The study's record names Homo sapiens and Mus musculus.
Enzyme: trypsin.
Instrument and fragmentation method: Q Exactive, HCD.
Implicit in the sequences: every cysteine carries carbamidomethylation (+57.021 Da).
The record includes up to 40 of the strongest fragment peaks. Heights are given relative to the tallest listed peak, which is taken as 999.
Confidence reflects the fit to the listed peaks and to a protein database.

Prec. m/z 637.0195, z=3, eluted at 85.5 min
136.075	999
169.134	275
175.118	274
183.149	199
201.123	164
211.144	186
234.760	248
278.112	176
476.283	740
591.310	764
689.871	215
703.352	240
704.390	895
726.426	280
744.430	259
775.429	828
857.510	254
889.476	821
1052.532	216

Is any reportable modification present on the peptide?
Negative.

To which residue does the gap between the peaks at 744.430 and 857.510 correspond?
For a gap of 113.080, the match is leucine or isoleucine (L/I), with residue mass 113.084.

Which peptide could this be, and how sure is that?
EYKPLIIYNAIDSLTR, secure, 99%

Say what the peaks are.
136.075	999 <imm. Y>
169.134	275 <none>
175.118	274 <y1>
183.149	199 <int. PL-CO>
201.123	164 <int. SL>
211.144	186 <int. PL>
234.760	248 <none>
278.112	176 <int. YN>
476.283	740 <y4>
591.310	764 <y5>
689.871	215 <none>
703.352	240 <none>
704.390	895 <y6>
726.426	280 <b6-H2O>
744.430	259 <b6>
775.429	828 <y7>
857.510	254 <b7>
889.476	821 <y8>
1052.532	216 <y9>

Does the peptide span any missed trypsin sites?
Count: 0.

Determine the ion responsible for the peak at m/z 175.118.
m/z 175.118 is y1: the last residue (R), charge 1+.

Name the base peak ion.
m/z 136.075 is due to imm. Y, that is, the immonium ion of tyrosine.

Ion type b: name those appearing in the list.
b6 and b7.